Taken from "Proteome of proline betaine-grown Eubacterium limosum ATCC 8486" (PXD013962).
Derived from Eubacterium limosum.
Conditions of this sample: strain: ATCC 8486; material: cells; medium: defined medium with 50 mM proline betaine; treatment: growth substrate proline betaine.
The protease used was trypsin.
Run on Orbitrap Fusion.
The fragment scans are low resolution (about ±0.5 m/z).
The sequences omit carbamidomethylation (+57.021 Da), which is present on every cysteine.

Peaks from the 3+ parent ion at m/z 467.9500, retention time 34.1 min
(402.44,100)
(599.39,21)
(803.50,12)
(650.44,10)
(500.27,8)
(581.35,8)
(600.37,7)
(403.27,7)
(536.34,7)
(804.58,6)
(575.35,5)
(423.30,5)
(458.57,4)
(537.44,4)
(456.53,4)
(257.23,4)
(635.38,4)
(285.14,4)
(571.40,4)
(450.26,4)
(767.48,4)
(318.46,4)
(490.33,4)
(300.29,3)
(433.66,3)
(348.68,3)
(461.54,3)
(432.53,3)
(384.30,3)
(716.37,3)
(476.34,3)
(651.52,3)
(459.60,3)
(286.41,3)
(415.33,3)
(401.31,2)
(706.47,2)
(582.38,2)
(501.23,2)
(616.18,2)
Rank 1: LGISEVPAVLYIK 99%
PTMs: none; Calculated monoisotopic mass: 1400.8279 Da; Precursor error: +0.2 ppm; Matched intensity: 68%; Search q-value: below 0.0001; Observed mass: 1400.828 Da; Residues whose order the peaks leave open: L1-E5, Y11-K13
Peak assignments: 348.68 = b7++, 402.44 = y7++, 423.30 = y3, 490.33 = b10++, 500.27 = b5, 501.23 = b5 13C, 536.34 = y4, 581.35 = b6-H2O, 582.38 = b6-H2O 13C, 599.39 = b6, 600.37 = b6 13C, 635.38 = y5, 706.47 = y6, 767.48 = b8, 803.50 = y7, 804.58 = y7 13C